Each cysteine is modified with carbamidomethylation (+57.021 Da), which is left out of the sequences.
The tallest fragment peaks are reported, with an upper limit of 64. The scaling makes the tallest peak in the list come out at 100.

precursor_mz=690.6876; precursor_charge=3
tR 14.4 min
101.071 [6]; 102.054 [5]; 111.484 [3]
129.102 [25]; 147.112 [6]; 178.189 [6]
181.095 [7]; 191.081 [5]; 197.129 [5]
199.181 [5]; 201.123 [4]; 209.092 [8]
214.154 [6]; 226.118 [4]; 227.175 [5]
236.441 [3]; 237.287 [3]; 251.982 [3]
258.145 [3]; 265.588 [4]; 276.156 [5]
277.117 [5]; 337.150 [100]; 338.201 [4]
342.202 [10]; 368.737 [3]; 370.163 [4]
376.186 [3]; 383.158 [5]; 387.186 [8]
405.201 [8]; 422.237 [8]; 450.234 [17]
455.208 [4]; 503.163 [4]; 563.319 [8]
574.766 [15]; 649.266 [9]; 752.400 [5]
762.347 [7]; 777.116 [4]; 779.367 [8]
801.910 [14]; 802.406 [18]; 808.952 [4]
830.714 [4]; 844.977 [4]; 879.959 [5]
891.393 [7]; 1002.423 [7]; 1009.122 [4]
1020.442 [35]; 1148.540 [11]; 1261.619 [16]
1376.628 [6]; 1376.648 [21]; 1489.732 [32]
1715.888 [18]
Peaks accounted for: 147.11 y1 | 276.16 y2 | 405.20 y3 | 649.27 y5 | 762.35 y6 | 891.39 y7 | 1020.44 y8 | 1148.54 y9 | 574.77 y9++ | 1261.62 y10 | 1376.65 y11 | 1489.73 y12 | 801.91 y13++ | 1715.89 y14 | 129.10 y1-H2O | 258.15 y2-H2O | 387.19 y3-H2O | 1002.42 y8-H2O | 209.09 b2-H2O | 337.15 b3-H2O | 450.23 b4-H2O | 563.32 b5-H2O | 102.05 a1 | 199.18 internal LL-CO | 226.12 internal PQ | 227.18 internal LL | 342.20 internal LLD | 503.16 internal EDEE | 101.07 imm(Q) | 802.41 y13++ 13C
Candidate: EPQLLLDIKEEIEDEEK
Chance of being right: 99%
Modifications: none; Monoisotopic mass: 2069.0416 Da; Share of listed intensity explained: 77%; Bonds covered: 13 of 16; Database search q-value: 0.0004; Observed mass: 2069.041 Da

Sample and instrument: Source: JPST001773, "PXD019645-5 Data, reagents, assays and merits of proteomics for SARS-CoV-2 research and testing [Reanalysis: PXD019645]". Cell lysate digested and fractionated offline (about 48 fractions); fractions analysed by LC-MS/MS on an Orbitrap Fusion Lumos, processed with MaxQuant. Proteins were subjected to digestion with trypsin. The instrument was Orbitrap Fusion Lumos.